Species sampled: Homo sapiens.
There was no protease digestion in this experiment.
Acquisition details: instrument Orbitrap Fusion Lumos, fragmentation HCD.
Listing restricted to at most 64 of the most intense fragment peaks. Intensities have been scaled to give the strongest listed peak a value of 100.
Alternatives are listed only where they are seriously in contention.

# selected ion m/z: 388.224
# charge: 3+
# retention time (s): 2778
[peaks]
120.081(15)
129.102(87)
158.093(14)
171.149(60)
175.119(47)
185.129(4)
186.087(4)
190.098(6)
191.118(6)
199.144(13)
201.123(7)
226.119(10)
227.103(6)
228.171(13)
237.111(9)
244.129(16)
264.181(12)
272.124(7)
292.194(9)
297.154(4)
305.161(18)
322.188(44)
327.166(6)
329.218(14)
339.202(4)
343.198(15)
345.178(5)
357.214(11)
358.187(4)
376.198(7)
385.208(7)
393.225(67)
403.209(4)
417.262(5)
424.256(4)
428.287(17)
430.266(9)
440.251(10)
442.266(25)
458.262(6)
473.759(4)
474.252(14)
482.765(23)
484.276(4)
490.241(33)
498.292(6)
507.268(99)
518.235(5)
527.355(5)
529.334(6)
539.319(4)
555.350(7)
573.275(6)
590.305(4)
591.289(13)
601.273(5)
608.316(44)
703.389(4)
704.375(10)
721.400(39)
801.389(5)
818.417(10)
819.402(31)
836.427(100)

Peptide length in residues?
10 residues in total.

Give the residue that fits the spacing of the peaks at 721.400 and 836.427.
The residue matching the gap of 115.027 is aspartate (D), residue mass 115.027.

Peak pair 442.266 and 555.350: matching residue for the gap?
Delta = 113.084; match: leucine or isoleucine (L/I) (residue mass 113.084).

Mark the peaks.
m/z 120.081: immonium F
m/z 158.093: y1-NH3+
m/z 171.149: a2+
m/z 175.119: y1+
m/z 186.087: int NA
m/z 199.144: b2+
m/z 228.171: int VK
m/z 244.129: int KD
m/z 305.161: y2-NH3+
m/z 322.188: y2+
m/z 343.198: int VKD
m/z 357.214: int KDI
m/z 376.198: y3-NH3+
m/z 393.225: y3+
m/z 424.256: b4-H2O+
m/z 442.266: b4+
m/z 458.262: int KDIT
m/z 473.759: y8-H2O++
m/z 474.252: y8-NH3++
m/z 482.765: y8++
m/z 490.241: y4-NH3+
m/z 507.268: y4+
m/z 527.355: a5+
m/z 555.350: b5+
m/z 590.305: y5-H2O+
m/z 591.289: y5-NH3+
m/z 608.316: y5+
m/z 703.389: y6-H2O+
m/z 704.375: y6-NH3+
m/z 721.400: y6+
m/z 818.417: y7-H2O+
m/z 819.402: y7-NH3+
m/z 836.427: y7+

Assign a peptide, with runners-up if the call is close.
1. VVKDITNAFR (prob. 99%)

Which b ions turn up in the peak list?
b2, b4 and b5.

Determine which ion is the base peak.
m/z 836.427 = y7+; the last 7 residues (DITNAFR), charge 1+.

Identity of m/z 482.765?
m/z 482.765 represents y8++, namely the last 8 residues (KDITNAFR), charge 2+.